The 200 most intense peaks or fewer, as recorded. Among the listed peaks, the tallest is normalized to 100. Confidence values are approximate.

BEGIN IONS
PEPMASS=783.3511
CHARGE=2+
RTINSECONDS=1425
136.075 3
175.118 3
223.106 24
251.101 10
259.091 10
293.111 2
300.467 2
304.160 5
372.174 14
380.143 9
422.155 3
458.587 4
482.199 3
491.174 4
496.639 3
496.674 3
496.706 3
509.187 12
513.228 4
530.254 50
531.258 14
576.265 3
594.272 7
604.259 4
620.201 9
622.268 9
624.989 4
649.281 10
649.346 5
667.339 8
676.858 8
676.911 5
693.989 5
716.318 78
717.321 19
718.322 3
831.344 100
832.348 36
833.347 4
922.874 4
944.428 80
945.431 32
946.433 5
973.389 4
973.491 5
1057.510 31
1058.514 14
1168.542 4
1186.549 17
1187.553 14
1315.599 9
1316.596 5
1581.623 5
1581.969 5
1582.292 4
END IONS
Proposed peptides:
* SYEELIDGEPEER (almost certain, 99%)
PTMs: none; Formula: C66H100N16O28; Calculated monoisotopic mass: 1564.6893 Da; Precursor mass error: -1.1 ppm; Intensity explained: 86%; Bonds covered: 9 of 12; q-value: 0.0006; Precursor neutral mass: 1564.688 Da
Marked peaks: y1+ = 175.12 | y2+ = 304.16 | y4+ = 530.25 | y6+ = 716.32 | y7+ = 831.34 | y8+ = 944.43 | y9+ = 1057.51 | y10+ = 1186.55 | y11+ = 1315.60 | b2+ = 251.10 | b3+ = 380.14 | b4+ = 509.19 | b5+ = 622.27 | y4-NH3+ = 513.23 | y10-H2O+ = 1168.54 | b4-H2O+ = 491.17 | b5-H2O+ = 604.26 | a2+ = 223.11 | a5+ = 594.27 | internal EE = 259.09 | internal YE = 293.11 | internal EEL = 372.17 | internal YEE = 422.16 | Y immonium = 136.08 | y4+ 13C = 531.26 | y6+ 13C = 717.32 | y6+ 13C2 = 718.32 | y7+ 13C = 832.35 | y7+ 13C2 = 833.35 | y8+ 13C = 945.43 | y8+ 13C2 = 946.43 | y9+ 13C = 1058.51 | y10+ 13C = 1187.55 | y11+ 13C = 1316.60

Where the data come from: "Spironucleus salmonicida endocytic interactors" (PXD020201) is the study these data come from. This one is from Spironucleus salmonicida. Recorded for this sample: extract: native anti-HA co-immunoprecipitation eluate. Enzyme: trypsin. Instrument: Orbitrap Fusion Lumos.